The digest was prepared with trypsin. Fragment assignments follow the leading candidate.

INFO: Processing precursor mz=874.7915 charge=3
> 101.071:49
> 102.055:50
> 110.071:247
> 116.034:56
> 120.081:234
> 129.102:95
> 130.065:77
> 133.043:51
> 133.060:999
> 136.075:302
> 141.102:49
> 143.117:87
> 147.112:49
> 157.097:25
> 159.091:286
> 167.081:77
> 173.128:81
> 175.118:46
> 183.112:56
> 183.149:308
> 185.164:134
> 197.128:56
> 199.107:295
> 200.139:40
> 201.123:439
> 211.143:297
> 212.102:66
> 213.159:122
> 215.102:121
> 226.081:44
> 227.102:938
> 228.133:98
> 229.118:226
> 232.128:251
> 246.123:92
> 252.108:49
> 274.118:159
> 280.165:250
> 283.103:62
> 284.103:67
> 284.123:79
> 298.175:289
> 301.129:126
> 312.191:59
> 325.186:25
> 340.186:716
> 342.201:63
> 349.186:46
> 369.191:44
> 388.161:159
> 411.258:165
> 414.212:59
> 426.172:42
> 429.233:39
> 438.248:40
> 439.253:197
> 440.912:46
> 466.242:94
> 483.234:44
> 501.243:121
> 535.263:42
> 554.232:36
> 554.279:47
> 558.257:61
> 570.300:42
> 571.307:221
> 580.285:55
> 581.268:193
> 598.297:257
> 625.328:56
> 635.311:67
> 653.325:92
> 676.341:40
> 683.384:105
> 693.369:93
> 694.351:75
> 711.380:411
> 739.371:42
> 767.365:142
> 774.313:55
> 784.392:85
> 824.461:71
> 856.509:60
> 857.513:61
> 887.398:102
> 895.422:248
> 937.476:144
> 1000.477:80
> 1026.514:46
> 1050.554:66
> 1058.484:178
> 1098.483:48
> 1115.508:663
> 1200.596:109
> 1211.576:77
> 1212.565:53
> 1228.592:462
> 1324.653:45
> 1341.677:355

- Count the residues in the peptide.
  Residue count: 23.

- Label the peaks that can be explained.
  133.060 y1 +N; 232.128 y2 +V; 571.307 y5 +PEL; 229.118 b2 +DI; 342.201 b3 +L; 429.233 b4 +S; 653.325 b6 +SH; 767.365 b7 +N; 895.422 b8 +Q; 1058.484 b9 +Y; 1115.508 b10 +G; 558.257 b10^2+; 1228.592 b11 +I; 1341.677 b12 +L; 116.034 y1-NH3; 215.102 y2-NH3; 554.279 y5-NH3; 635.311 b6-H2O; 1098.483 b10-NH3; 1324.653 b12-NH3; 201.123 a2; 625.328 a6; 739.371 a7; 1200.596 a11; 280.165 int PLS-H2O; 298.175 int PLS; 325.186 int NIP; 340.186 int IPE; 388.161 int SWN; 411.258 int LPLS; 414.212 int WNI; 426.172 int SSHN; 439.253 int PELV; 501.243 int LSWN; 598.297 int PLSWN; 711.380 int PLSWNI; 101.071 Imm-Q; 102.055 Imm-E; 110.071 Imm-H; 136.075 Imm-Y; 159.091 Imm-W

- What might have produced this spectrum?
  DILSSHNQYGILPLSWNIPELVN
ID confidence: 99%
Competing matches: n/a

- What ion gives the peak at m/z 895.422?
  m/z 895.422 is identified as b8, representing the first 8 residues (DILSSHNQ), charge 1+.

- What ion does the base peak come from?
  m/z 133.060, ion y1, the last residue (N), charge 1+.

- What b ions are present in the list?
  b2, b3, b4, b6, b7, b8, b9, b10, b11 and b12.

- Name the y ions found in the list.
  y1, y2 and y5.